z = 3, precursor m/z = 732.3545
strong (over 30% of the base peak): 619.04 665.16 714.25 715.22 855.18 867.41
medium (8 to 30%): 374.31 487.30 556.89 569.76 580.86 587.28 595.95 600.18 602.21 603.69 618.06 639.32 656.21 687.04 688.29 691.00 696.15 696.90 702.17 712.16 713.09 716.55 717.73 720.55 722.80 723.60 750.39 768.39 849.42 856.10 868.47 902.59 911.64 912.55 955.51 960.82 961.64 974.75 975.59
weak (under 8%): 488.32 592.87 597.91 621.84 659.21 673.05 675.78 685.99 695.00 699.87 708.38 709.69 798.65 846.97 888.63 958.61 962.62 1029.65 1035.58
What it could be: {"SC[Carbamidomethyl]TAGGAYVPAMADENIIVQK": "firm, 99%"}
Precursor mass error: +0.8 ppm | Intensity explained: 46% | Backbone bonds with an ion: 9 of 20 | Organism: Mus musculus | Cleavage: one end was not made by the enzyme | Residues whose order the peaks leave open: S1-C2, T3-A4, G5-Y8, P10-A11, D14-I17, V19-K21
Fragment annotation:
  374.31 y3
  487.30 y4
  958.61 y8
  1029.65 y9
  580.86 y10^2
  665.16 y12^2
  888.63 y17^2
  974.75 y19^2
  768.39 b8
  867.41 b9
  1035.58 b11
  619.04 b13^2
  855.18 b17^2
  911.64 b18^2
  587.28 b7-H2O
  849.42 b9-H2O
  902.59 b18-H2O^2
  714.25 y6 or y13^2
  488.32 y4 13C
  868.47 b9 13C

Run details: The sample comes from Mus musculus. Sample conditions: strain: Neuro2a; material: cells; treatment: biotin; extract: streptavidin pull-down, SDS-PAGE gel slice, in-gel trypsin digest; method: nanoLC C18, LTQ-Orbitrap Velos Pro, data-dependent CID. The digest was prepared with trypsin. Fragment m/z values are accurate only to about 0.5.